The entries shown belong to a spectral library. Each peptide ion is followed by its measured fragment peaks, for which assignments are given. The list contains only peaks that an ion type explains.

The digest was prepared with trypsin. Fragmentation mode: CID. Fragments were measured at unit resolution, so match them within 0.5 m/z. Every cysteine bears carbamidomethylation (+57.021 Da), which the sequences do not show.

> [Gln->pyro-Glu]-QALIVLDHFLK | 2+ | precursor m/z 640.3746
- '296.03': 9 "b3"
- '381.12': 41 "a4"
- '407.08': 7 "y3"
- '409.10': 61 "b4"
- '410.06': 14 "b4 isotope"
- '436.29': 19 "y7++"
- '492.84': 29 "y8++"
- '508.11': 46 "b5"
- '509.09': 11 "b5 isotope"
- '544.12': 28 "y4"
- '549.33': 12 "y9++"
- '621.35': 12 "b6"
- '631.19': 13 "prec-H2O++"
- '659.13': 47 "y5"
- '660.11': 18 "y5 isotope"
- '754.12': 7 "y6-H2O"
- '772.11': 91 "y6"
- '773.13': 45 "y6 isotope"
- '854.26': 7 "y7-NH3"
- '871.22': 100 "y7"
- '872.18': 59 "y7 isotope"
- '1020.24': 8 "b9"
- '1133.39': 12 "b10"
- '1134.25': 10 "b10 isotope"
Confidence: 0.99

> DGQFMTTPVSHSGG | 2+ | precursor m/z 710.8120
- '300.98': 12 "b3"
- '370.98': 18 "y8++"
- '444.00': 19 "y5"
- '447.97': 16 "b4"
- '579.03': 28 "b5"
- '580.02': 12 "b5 isotope"
- '640.01': 100 "y7"
- '641.01': 32 "y7 isotope"
- '662.02': 9 "b6-H2O"
- '680.01': 25 "b6"
- '680.89': 10 "b6 isotope"
- '702.39': 43 "prec-NH3++"
- '741.05': 50 "y8"
- '742.10': 20 "y8 isotope"
- '763.07': 16 "b7-H2O"
- '781.09': 18 "b7"
- '842.20': 50 "y9"
- '843.13': 26 "y9 isotope"
- '973.10': 26 "y10"
- '974.05': 18 "y10 isotope"
- '977.12': 15 "b9"
Confidence: 0.99